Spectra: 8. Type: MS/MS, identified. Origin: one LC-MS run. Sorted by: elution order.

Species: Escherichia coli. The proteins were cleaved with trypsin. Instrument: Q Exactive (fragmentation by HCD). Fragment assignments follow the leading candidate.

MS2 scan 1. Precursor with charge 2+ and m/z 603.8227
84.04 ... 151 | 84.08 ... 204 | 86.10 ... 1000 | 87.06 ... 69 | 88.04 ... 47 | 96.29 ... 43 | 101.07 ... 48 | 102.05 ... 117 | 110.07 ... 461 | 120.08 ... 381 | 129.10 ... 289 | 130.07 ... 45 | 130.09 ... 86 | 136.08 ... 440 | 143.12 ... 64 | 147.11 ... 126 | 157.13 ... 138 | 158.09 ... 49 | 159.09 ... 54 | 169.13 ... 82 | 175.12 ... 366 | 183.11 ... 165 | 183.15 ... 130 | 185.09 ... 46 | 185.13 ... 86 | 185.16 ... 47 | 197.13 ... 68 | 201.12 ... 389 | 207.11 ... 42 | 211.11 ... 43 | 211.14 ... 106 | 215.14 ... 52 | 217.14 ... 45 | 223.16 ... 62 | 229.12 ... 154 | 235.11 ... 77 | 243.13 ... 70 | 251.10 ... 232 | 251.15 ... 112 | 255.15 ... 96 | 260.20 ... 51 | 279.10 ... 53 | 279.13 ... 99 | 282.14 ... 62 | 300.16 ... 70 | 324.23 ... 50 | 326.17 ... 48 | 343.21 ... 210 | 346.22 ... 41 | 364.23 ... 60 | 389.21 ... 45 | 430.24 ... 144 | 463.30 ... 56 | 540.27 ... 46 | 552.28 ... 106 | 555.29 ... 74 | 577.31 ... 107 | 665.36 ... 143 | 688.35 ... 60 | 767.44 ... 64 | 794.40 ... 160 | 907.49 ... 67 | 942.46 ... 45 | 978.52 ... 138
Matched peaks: y1 +R at 175.12, y3 +VD at 389.21, y4 +Y at 552.28, y5 +L at 665.36, y6 +E at 794.40, y7 +L at 907.49, y8 +A at 978.52, b2 +EV at 229.12, b3 +A at 300.16, y1-NH3 at 158.09, b2-H2O at 211.11, b3-H2O at 282.14, a1 at 102.05, a2 at 201.12, int. AL-CO at 157.13, int. AL at 185.13, int. LE-CO at 215.14, int. LE at 243.13, imm(E-H2O) at 84.04, imm(L/I) at 86.10, imm(D) at 88.04, imm(Y) at 136.08
Putative IDs: {"EVALELYVDR": 0.99}

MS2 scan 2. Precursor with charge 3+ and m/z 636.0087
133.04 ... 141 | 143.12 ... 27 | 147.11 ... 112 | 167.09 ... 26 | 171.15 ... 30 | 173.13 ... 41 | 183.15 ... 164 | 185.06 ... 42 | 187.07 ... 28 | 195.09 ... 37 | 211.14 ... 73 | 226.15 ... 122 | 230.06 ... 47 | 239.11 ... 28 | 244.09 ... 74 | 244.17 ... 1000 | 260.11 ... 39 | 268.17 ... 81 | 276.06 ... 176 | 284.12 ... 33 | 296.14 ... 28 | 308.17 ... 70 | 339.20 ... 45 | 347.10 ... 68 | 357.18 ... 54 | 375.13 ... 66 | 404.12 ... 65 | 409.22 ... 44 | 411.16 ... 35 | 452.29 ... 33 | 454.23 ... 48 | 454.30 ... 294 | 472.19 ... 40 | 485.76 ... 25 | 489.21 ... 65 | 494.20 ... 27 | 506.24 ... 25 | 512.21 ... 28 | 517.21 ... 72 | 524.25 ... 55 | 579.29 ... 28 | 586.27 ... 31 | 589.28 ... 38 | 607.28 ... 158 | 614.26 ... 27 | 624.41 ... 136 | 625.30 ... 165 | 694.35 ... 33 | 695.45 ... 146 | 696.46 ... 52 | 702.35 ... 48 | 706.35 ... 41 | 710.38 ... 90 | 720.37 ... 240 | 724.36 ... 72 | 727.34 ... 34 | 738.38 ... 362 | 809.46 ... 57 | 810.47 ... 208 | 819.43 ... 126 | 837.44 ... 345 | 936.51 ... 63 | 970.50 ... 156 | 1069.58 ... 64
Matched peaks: y1 +K at 147.11, y2 +P at 244.17, y4 +PI at 454.30, y6 +GL at 624.41, y7 +A at 695.45, y8 +D at 810.47, y9 +C[Carbamidomethyl] at 970.50, y9^2 at 485.76, y10 +V at 1069.58, b3 +LGH at 308.17, b4 +T at 409.22, b5 +D at 524.25, b6 +T at 625.30, b7 +L at 738.38, b8 +V at 837.44, b9 +V at 936.51, y2-H2O at 226.15, b5-H2O at 506.24, b6-H2O at 607.28, b7-H2O at 720.37, b8-H2O at 819.43, a2 at 143.12, a7 at 710.38, a8 at 809.46, int. GH-CO at 167.09, int. LP-CO at 183.15, int. DA at 187.07, int. GH at 195.09, int. LP at 211.14, int. HT at 239.11, int. DAG at 244.09, int. VC[Carbamidomethyl] at 260.11, int. GLP at 268.17, int. C[Carbamidomethyl]D at 276.06, int. GHT at 296.14, int. AGLP at 339.20, int. C[Carbamidomethyl]DA at 347.10, int. DAGL at 357.18, int. VC[Carbamidomethyl]D at 375.13, int. C[Carbamidomethyl]DAG at 404.12, int. GHTD at 411.16, imm(C(cam)) at 133.04
Putative IDs: {"LGHTDTLVVC[Carbamidomethyl]DAGLPIPK": 0.99}

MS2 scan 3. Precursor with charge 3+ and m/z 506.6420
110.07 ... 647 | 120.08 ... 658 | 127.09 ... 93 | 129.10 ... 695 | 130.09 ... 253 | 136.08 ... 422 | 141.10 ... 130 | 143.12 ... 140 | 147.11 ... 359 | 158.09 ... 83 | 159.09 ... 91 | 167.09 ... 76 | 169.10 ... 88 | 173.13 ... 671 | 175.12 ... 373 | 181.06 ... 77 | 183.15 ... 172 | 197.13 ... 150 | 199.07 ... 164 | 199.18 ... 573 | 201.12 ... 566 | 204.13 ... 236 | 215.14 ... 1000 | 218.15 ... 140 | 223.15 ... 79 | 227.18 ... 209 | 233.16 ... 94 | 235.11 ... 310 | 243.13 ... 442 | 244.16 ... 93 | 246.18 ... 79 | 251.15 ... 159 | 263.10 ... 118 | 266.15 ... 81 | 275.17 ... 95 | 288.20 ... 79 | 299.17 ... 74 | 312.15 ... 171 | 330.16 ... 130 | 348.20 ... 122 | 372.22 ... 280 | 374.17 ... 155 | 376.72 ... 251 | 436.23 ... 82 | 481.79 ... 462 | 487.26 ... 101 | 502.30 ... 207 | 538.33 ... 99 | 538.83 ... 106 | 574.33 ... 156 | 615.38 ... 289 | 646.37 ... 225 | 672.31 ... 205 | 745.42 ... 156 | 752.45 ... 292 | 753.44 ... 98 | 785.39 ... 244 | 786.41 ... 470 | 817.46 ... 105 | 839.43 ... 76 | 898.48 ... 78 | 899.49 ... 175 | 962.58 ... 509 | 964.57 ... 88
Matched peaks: y1 +K at 147.11, y2 +A at 218.15, y5 +GQV at 502.30, y6 +L at 615.38, y7^2 +H at 376.72, y9 +PL at 962.58, y9^2 at 481.79, y10^2 +L at 538.33, b2 +LE at 243.13, b3 +S at 330.16, y1-H2O at 129.10, y1-NH3 at 130.09, y2-NH3 at 201.12, b3-H2O at 312.15, a2 at 215.14, int. LGQ at 299.17, int. PLH at 348.20, int. PLHLGQ at 646.37, imm(H) at 110.07, y10^2 13C at 538.83
Putative IDs: {"LESLLPLHLGQVAK": 0.99}

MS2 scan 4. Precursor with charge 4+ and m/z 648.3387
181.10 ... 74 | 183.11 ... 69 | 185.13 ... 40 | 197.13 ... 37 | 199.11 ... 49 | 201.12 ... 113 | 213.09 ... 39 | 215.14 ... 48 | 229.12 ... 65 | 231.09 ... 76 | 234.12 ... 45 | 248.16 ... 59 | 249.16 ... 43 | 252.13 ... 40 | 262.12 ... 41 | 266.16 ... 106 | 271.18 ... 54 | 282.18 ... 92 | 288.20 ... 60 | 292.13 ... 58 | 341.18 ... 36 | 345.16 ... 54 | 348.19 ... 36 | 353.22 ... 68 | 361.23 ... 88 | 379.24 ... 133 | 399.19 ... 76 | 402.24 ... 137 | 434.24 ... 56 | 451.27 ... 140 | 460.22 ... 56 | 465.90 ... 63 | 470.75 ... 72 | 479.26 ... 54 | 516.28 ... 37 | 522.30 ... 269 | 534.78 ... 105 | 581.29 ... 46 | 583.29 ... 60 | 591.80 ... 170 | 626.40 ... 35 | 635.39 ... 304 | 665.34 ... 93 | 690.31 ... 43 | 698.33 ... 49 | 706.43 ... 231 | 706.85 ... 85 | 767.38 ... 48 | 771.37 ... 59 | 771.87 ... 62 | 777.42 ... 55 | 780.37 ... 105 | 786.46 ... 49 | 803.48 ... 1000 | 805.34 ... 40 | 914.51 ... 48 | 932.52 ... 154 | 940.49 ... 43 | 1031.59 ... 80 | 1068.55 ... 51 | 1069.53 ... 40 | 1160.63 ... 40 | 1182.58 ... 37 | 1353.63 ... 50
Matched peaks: y2 +LR at 288.20, y3 +Y at 451.27, y4 +A at 522.30, y5 +L at 635.39, y6 +A at 706.43, y7 +P at 803.48, y7^2 at 402.24, y8 +E at 932.52, y9 +V at 1031.59, y10 +E at 1160.63, b2 +HK at 266.16, b3 +I at 379.24, b7 at 777.42, b8 +Y at 940.49, b8^2 at 470.75, b9 +Q at 1068.55, b9^2 at 534.78, b10 +N at 1182.58, b10^2 at 591.80, b11^2 +F at 665.34, b13^2 +TE at 780.37, y2-NH3 at 271.18, y3-NH3 at 434.24, y7-NH3 at 786.46, y8-H2O at 914.51, b3-H2O at 361.23, b10-NH3^2 at 583.29, b12-H2O^2 at 706.85, b13-H2O^2 at 771.37, int. PT-H2O at 181.10, int. AL at 185.13, int. PT at 199.11, int. EV-CO at 201.12, int. EV at 229.12, int. NF-CO at 234.12, int. NF at 262.12, int. PAL at 282.18, int. YQ at 292.13, int. LAY at 348.19, int. PALA at 353.22, int. PTAE at 399.19, int. PALAY at 516.28, int. PTAEYQ at 690.31, b13-H2O^2 13C at 771.87
Putative IDs: {"HKIPTAEYQNFTEVEPALAYLR": 0.99}

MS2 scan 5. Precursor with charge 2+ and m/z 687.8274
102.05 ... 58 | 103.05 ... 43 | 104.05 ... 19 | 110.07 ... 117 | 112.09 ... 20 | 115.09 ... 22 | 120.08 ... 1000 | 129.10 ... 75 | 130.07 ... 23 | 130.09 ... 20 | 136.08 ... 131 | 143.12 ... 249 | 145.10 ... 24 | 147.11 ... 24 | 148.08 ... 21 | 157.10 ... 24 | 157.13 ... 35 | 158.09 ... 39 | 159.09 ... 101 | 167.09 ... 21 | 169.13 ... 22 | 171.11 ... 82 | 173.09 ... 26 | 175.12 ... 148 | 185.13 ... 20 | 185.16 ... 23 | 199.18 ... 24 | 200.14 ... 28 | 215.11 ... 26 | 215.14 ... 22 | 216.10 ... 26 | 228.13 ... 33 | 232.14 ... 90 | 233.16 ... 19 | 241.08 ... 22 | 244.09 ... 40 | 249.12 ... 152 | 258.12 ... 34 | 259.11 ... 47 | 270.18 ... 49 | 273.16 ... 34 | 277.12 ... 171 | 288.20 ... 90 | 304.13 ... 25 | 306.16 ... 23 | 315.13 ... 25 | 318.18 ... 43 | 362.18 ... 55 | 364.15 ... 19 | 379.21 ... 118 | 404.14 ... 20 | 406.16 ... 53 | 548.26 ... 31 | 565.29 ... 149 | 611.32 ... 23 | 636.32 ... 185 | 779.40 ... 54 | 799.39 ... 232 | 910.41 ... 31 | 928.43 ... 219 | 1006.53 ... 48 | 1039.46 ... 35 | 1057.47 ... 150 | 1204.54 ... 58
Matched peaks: y1 +R at 175.12, y2 +G at 232.14, y3 +F at 379.21, y4 +W at 565.29, y5 +A at 636.32, y6 +Y at 799.39, y7 +E at 928.43, y8 +E at 1057.47, y9 +F at 1204.54, b2 +GL at 171.11, b3 +F at 318.18, y1-NH3 at 158.09, y2-NH3 at 215.11, y3-NH3 at 362.18, y4-NH3 at 548.26, y7-H2O at 910.41, y8-H2O at 1039.46, a2 at 143.12, int. FE-CO at 249.12, int. AW at 258.12, int. FE at 277.12, int. EYA at 364.15, int. FEE at 406.16, imm(E) at 102.05, imm(R-NH3) at 112.09, imm(F) at 120.08, imm(Y) at 136.08, imm(W) at 159.09
Putative IDs: {"GLFEEYAWFGR": 0.99}

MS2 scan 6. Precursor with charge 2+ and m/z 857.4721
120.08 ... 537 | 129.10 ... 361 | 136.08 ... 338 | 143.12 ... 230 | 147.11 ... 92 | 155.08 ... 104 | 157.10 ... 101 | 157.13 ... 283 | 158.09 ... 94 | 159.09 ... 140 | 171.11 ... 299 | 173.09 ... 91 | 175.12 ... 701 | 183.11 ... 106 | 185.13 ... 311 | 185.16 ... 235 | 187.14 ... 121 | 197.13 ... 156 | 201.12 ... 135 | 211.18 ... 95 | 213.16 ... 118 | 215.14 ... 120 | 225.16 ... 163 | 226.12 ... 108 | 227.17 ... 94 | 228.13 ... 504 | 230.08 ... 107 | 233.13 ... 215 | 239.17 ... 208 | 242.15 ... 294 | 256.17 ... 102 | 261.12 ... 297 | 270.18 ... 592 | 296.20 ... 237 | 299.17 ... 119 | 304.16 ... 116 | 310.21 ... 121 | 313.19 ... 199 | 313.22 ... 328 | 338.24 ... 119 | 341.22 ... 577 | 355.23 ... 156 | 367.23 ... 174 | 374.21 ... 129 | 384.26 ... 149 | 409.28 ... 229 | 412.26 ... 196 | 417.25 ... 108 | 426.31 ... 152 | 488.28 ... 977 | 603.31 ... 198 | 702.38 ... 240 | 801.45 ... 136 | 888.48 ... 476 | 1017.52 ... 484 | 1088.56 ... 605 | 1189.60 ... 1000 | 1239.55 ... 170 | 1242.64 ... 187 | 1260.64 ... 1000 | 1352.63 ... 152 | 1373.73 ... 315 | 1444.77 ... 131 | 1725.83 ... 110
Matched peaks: y1 +R at 175.12, y2 +E at 304.16, y3 +I at 417.25, y4 +A at 488.28, y5 +D at 603.31, y6 +V at 702.38, y7 +V at 801.45, y8 +S at 888.48, y9 +E at 1017.52, y10 +A at 1088.56, y11 +T at 1189.60, y12 +A at 1260.64, y13 +L at 1373.73, y14 +A at 1444.77, b2 +LG at 171.11, b3 +V at 270.18, b4 +A at 341.22, y1-NH3 at 158.09, y12-H2O at 1242.64, a2 at 143.12, a4 at 313.22, int. GV-CO at 129.10, int. AT-H2O at 155.08, int. GV at 157.10, int. AL-CO at 157.13, int. AT at 173.09, int. AL at 185.13, int. GVA at 228.13, int. ALA at 256.17, int. VALA at 355.23
Putative IDs: {"LGVALATAESVVDAIER": 0.99}

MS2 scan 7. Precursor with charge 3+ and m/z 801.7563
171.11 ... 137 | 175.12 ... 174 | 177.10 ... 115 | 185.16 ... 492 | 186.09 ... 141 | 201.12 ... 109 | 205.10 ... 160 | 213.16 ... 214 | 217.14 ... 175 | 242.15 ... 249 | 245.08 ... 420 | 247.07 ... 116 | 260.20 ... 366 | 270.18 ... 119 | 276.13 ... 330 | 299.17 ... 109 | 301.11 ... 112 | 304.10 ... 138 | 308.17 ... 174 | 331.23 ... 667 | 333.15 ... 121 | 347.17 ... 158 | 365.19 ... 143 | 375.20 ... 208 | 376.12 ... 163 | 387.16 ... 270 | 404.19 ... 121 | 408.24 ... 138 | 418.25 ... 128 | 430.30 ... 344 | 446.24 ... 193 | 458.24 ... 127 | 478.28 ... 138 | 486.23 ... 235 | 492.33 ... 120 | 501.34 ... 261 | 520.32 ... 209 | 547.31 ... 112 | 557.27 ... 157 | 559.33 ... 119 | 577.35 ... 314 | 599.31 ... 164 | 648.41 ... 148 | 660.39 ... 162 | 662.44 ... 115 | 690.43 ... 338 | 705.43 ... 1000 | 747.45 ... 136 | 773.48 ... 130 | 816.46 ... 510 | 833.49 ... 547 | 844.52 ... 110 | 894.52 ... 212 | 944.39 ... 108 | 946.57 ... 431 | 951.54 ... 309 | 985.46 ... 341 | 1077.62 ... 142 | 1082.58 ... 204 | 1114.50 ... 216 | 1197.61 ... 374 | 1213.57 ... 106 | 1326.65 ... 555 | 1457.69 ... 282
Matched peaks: y2 +LK at 260.20, y3 +A at 331.23, y4 +V at 430.30, y5 +A at 501.34, y6 +F at 648.41, y7 +G at 705.43, y8 +Q at 833.49, y9 +L at 946.57, y10 +M at 1077.62, b2 +IV at 213.16, b3 +G at 270.18, b5 +IH at 520.32, b6 +G at 577.35, b7 +I at 690.43, b8 +G at 747.45, b9 +F at 894.52, b10 +G at 951.54, b11 +M at 1082.58, b12 +D at 1197.61, b12^2 at 599.31, b13 +E at 1326.65, b14 +M at 1457.69, y8-NH3 at 816.46, a2 at 185.16, a5 at 492.33, int. GI at 171.11, int. GF-CO at 177.10, int. QG at 186.09, int. GF at 205.10, int. LQ at 242.15, int. DE at 245.08, int. MD at 247.07, int. GFA at 276.13, int. LQG at 299.17, int. GMD at 304.10, int. GIH at 308.17, int. QGF at 333.15, int. GIHG at 365.19, int. GIGF at 375.20, int. MDE at 376.12, int. QGFA at 404.19, int. LQGF at 446.24
Putative IDs: {"IVGIHGIGFGMDEMLQGFAVALK": 0.99}

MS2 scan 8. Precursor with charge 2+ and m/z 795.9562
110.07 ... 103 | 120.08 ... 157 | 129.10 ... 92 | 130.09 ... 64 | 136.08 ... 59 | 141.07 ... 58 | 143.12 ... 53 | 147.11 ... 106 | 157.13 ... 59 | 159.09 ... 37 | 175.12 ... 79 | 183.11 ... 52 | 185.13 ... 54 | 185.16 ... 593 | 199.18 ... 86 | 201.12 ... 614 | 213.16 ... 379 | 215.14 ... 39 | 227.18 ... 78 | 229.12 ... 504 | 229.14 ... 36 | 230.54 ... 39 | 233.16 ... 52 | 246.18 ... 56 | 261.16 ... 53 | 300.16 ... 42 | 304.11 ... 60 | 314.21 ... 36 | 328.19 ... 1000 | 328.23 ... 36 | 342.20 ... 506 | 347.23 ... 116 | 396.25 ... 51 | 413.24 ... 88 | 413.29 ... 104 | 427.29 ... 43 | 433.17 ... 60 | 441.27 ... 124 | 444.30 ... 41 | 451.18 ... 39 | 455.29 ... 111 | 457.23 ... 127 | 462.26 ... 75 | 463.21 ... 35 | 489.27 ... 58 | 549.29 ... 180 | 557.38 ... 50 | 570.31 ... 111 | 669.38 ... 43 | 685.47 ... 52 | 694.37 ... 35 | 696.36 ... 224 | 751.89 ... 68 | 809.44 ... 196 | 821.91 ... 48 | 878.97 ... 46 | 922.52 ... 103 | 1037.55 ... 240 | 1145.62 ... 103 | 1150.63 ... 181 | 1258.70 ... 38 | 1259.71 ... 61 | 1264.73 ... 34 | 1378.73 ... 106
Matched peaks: y1 +K at 147.11, y2 +V at 246.18, y3 +T at 347.23, y4 +D at 462.26, y5 +S at 549.29, y6 +F at 696.36, y7 +L at 809.44, y8 +I at 922.52, y9 +D at 1037.55, y10 +I at 1150.63, y12 +DI at 1378.73, b2 +VL at 213.16, b3 +D at 328.19, b4 +I at 441.27, b6 +ID at 669.38, y1-H2O at 129.10, y1-NH3 at 130.09, a2 at 185.16, int. TV-H2O at 183.11, int. II-CO at 199.18, int. TV at 201.12, int. II at 227.18, int. LD at 229.12, int. LF-CO at 233.16, int. LF at 261.16, int. SDT at 304.11, int. LDI at 342.20, int. FSDT at 451.18, int. LDII at 455.29, int. DIID at 457.23, int. DILF at 489.27, imm(F) at 120.08
Putative IDs: {"VLDIIDILFSDTVK": 0.99}